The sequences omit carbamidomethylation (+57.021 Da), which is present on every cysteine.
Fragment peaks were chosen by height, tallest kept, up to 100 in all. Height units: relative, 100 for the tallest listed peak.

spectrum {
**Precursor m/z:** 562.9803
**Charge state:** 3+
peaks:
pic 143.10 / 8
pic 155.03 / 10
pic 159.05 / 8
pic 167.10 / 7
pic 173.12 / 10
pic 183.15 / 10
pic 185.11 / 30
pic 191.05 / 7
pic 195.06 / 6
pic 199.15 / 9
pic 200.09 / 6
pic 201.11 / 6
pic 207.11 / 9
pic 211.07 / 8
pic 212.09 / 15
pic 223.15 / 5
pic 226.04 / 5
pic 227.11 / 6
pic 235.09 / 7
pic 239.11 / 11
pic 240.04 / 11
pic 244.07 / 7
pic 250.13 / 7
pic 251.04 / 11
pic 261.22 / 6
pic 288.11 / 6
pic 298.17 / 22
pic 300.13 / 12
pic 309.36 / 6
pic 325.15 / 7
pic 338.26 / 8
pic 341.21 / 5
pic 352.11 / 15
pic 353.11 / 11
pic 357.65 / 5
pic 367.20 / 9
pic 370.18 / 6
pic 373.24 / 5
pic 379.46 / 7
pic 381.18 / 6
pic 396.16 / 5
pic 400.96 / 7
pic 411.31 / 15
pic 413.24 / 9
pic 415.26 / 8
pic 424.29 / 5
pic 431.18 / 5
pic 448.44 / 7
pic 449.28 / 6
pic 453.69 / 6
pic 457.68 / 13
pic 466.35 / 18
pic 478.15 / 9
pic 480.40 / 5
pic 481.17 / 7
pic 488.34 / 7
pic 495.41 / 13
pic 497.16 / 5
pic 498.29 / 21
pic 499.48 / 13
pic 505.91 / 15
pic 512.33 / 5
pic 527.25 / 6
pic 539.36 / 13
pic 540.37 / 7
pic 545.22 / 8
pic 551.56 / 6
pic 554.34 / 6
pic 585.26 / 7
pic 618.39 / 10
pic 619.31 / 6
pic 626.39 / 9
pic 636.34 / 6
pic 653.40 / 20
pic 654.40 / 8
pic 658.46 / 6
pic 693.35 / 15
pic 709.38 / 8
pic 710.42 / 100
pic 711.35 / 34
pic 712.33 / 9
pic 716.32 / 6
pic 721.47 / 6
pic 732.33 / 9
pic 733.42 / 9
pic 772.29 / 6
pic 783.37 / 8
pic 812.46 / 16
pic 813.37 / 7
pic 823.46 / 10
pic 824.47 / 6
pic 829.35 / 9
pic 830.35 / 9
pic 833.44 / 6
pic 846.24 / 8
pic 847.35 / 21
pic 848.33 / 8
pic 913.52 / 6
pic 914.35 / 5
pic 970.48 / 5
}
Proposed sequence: QQIK[Label:13C(6)15N(2)]EDNIGNQLLR[Label:13C(6)15N(4)]
Confidence: 99%
Other possibilities: n/a
Mods: a heavy SILAC label on K4 and a heavy SILAC label on R14 | Explained intensity: 32% | Cleavages seen: 8 of 13 | Protein match: NF-kappa-B-repressing factor (NKRF, O15226) | Residues: 547-560 | Taxon: Homo sapiens | Measured neutral mass: 1685.919 Da | Order not fixed by the main ion series: Q1-I3, K4-N7
Explained peaks:
710.42	y6
711.35	y6 13C
185.11	y1
298.17	y2
653.40	y5
411.31	y3
693.35	y6-NH3
539.36	y4
239.11	b2-H2O
823.46	y7
732.33	b6-H2O
654.40	y5 13C
488.34	b4-H2O
167.10	y1-H2O
370.18	b3
824.47	y7 13C
636.34	y5-NH3

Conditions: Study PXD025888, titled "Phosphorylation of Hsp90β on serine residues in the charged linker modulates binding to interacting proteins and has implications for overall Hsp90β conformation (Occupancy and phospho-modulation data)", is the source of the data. Taxonomy: Homo sapiens. What were the spectra measured on? Orbitrap Fusion. Low-resolution MS/MS; allow 0.5 m/z on fragment masses.